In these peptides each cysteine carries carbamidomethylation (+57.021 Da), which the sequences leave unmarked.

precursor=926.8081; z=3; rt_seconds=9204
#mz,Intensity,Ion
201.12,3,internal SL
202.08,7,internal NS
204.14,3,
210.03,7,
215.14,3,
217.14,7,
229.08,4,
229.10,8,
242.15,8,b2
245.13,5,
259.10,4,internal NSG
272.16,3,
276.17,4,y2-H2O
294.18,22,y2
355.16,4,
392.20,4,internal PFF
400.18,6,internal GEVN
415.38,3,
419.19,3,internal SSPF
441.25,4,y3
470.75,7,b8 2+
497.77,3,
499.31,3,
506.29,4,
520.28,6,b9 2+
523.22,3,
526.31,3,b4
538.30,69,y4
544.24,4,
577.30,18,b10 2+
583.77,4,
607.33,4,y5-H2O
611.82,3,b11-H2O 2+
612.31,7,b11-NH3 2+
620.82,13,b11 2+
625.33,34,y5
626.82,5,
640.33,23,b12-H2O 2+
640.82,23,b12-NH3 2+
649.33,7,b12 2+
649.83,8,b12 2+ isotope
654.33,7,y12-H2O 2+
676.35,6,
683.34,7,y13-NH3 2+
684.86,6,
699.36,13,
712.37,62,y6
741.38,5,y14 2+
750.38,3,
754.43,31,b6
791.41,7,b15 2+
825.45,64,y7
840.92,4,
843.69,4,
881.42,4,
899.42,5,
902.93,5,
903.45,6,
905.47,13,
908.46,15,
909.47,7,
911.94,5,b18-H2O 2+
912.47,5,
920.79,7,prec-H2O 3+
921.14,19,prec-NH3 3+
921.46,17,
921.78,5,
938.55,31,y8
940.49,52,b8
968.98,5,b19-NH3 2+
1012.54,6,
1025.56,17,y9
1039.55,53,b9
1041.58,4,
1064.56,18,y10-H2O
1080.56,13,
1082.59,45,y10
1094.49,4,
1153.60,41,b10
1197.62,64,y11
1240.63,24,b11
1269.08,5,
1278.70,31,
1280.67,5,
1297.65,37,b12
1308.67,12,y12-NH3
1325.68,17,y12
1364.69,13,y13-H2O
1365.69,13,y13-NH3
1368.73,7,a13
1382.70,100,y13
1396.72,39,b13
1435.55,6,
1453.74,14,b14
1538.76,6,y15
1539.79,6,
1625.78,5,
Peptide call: LQQRVEGEVNSGVGQDGSLLSSPFFK
ID confidence: secure
Error: +1.5 ppm | Matched intensity: 80% | Source protein: Predicted gene, 58354 (Gm58354, A0AAQ4VMW9) | Position in protein: 24-49 | Species: Mus musculus | Precursor neutral mass: 2777.402 Da | Order not fixed by the main ion series: L1-Q2, Q3-R4, V5-E6, G7-E8, F25-K26

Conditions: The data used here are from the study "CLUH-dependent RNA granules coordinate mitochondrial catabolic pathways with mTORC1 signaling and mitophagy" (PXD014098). organism=Mus musculus. Sample details: material: primary hepatocytes; genotype: liver-specific Cluh knockout. The protease here was trypsin. MS2 spectra: HCD, acquired on Q Exactive.